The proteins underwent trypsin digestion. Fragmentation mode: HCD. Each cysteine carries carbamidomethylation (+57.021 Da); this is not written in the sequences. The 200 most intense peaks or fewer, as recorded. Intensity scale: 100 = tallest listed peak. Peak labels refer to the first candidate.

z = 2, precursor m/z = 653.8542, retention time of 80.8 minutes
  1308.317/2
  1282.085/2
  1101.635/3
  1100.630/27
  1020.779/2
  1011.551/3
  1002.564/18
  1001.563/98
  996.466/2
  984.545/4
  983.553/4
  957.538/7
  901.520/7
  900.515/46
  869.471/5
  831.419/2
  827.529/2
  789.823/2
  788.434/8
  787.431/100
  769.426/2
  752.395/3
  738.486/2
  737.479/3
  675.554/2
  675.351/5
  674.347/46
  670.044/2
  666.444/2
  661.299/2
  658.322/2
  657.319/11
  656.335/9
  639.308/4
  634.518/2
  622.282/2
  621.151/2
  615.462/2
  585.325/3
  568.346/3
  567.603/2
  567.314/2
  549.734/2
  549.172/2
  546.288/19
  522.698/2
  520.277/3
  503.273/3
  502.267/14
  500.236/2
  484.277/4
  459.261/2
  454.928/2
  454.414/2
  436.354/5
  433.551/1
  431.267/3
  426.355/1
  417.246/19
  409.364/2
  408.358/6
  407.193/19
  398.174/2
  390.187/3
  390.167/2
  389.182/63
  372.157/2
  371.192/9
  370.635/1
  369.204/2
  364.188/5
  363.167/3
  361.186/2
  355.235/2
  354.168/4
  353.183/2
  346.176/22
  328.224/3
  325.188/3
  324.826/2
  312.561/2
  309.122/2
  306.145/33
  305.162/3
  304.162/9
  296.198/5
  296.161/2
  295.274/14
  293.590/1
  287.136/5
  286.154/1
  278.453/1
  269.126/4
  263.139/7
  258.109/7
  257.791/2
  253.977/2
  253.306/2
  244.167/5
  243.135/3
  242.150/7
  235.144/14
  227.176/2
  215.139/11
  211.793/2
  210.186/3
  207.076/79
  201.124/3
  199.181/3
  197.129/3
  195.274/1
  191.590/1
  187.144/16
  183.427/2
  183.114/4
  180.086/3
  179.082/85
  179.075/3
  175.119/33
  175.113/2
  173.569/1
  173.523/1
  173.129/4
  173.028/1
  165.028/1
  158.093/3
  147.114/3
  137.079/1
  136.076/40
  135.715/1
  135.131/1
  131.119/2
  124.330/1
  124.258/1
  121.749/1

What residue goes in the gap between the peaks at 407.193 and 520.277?
The difference is 113.084, which corresponds to leucine or isoleucine (L/I), residue mass 113.084.

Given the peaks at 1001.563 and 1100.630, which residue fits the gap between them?
The step is 99.067; valine (V) has residue mass 99.068 and matches it.

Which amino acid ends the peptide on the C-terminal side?
R = arginine.

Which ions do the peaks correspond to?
{"136.076": "imm(Y)", "137.079": "imm(Y) isotope", "158.093": "y1-NH3", "173.129": "VT-CO internal", "175.119": "y1", "179.082": "a1", "180.086": "a1 isotope", "183.114": "VT-H2O internal", "187.144": "TL-CO internal", "197.129": "TL-H2O internal", "199.181": "LL-CO internal", "201.124": "VT internal", "207.076": "b1", "215.139": "TL internal", "227.176": "LL internal", "242.150": "LQ internal", "243.135": "EL internal", "258.109": "QE internal", "286.154": "y2-H2O", "287.136": "y2-NH3", "304.162": "y2", "305.162": "y2 isotope", "306.145": "b2", "328.224": "TLL internal", "353.183": "LQE-H2O internal", "355.235": "LLQ internal", "371.192": "LQE internal", "389.182": "b3-H2O", "390.187": "b3-H2O isotope", "407.193": "b3", "417.246": "y3", "484.277": "LLQE internal", "500.236": "QELE internal", "502.267": "b4-H2O", "503.273": "b4-H2O isotope", "520.277": "b4", "546.288": "y4", "656.335": "y5-H2O", "657.319": "y5-NH3", "658.322": "y5-NH3 isotope", "674.347": "y5", "675.351": "y5 isotope", "769.426": "y6-H2O", "787.431": "y6", "788.434": "y6 isotope", "900.515": "y7", "901.520": "y7 isotope", "983.553": "y8-H2O", "1001.563": "y8", "1002.564": "y8 isotope", "1100.630": "y9", "1101.635": "y9 isotope"}

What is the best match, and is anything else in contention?
#1 (+43.01)-YVTLLQELER (0.99)

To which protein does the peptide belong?
Rho guanine nucleotide exchange factor 6 (ARHGEF6, Q15052), residues 383 to 392.

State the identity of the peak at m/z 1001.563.
m/z: 1001.563 | Ion: y8 | Description: the last 8 residues (TLLQELER), charge 1+